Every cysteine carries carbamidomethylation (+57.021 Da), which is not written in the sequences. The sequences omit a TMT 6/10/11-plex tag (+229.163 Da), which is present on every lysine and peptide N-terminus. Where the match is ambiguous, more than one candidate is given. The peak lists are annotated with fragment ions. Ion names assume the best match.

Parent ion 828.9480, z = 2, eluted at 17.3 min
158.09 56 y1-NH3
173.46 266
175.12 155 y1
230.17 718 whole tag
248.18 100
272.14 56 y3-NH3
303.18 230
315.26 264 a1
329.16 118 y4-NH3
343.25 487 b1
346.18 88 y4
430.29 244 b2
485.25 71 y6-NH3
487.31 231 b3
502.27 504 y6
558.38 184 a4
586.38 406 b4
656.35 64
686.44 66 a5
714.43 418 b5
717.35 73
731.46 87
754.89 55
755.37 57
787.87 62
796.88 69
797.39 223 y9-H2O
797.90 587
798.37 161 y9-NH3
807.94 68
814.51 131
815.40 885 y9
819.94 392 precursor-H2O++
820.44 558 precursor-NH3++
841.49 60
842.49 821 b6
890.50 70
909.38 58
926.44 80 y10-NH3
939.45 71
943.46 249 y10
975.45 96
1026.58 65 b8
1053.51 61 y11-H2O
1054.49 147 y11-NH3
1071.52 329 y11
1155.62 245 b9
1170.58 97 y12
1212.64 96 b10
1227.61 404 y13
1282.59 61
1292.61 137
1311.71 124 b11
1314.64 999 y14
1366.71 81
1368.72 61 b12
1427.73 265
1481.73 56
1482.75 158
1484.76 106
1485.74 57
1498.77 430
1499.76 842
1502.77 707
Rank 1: LSGVQQPSEGVGGGR, confident, 99%
PTMs: only the fixed ones | Formula: C66[13C]4H118N21[15N]O24 | Explained intensity: 66% | Cleavages seen: 12 of 14 | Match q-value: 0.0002 | Source protein: Conserved oligomeric Golgi complex subunit 4 (COG4, Q9H9E3) | Residues the ladder does not order: P7-S8

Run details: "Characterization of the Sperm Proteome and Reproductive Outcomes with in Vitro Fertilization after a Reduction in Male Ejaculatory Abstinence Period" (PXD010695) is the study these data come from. In terms of species, the sample is from Homo sapiens. Conditions of this sample: material: sperm from semen; clinical group: normal. Enzymatic digestion was performed using trypsin. Measured on Orbitrap Fusion (HCD).